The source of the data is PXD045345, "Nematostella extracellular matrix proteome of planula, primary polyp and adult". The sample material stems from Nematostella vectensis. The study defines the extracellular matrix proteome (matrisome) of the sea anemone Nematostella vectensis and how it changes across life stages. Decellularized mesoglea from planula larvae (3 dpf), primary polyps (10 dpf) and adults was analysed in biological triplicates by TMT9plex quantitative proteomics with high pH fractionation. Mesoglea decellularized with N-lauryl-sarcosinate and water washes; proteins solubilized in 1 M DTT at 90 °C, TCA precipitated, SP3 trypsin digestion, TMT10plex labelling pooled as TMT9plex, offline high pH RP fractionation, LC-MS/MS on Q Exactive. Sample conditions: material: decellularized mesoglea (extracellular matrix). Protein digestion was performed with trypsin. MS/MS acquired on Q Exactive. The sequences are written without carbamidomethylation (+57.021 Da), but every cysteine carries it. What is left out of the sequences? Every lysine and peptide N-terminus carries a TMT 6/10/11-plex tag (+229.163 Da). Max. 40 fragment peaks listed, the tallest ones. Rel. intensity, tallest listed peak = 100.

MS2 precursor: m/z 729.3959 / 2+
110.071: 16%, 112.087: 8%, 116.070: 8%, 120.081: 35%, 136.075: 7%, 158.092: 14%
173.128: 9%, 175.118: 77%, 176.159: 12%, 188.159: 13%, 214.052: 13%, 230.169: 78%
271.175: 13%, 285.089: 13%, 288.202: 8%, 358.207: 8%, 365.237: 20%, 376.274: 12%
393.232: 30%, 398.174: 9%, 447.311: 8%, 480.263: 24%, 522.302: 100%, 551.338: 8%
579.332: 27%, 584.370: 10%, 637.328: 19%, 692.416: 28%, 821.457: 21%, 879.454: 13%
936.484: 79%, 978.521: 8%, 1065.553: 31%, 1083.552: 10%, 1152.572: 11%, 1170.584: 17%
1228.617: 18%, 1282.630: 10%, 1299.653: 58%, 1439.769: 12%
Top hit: YSVLEDFSLR
Match confidence: 0.99
Mods: only the fixed ones
Error: +0.5 ppm
Bond coverage: 9 of 9
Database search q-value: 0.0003
Protein match: Uncharacterized protein (NEMVEDRAFT_v1g241555, A7RYG2)
Position in protein: 247-256
Species: Nematostella vectensis
Neutral mass: 1456.777 Da
Residues whose order the peaks leave open: none
Marked peaks: 175.12 = y1, 288.20 = y2, 522.30 = y4, 637.33 = y5, 879.45 = y7, 978.52 = y8, 1065.55 = y9, 393.23 = b1, 480.26 = b2, 579.33 = b3, 692.42 = b4, 821.46 = b5, 936.48 = b6, 1083.55 = b7, 1170.58 = b8, 158.09 = y1-NH3, 271.18 = y2-NH3, 358.21 = y3-NH3, 1152.57 = b8-H2O, 365.24 = a1, 551.34 = a3, 112.09 = imm(R-NH3), 120.08 = imm(F), 136.08 = imm(Y), 230.17 = whole tag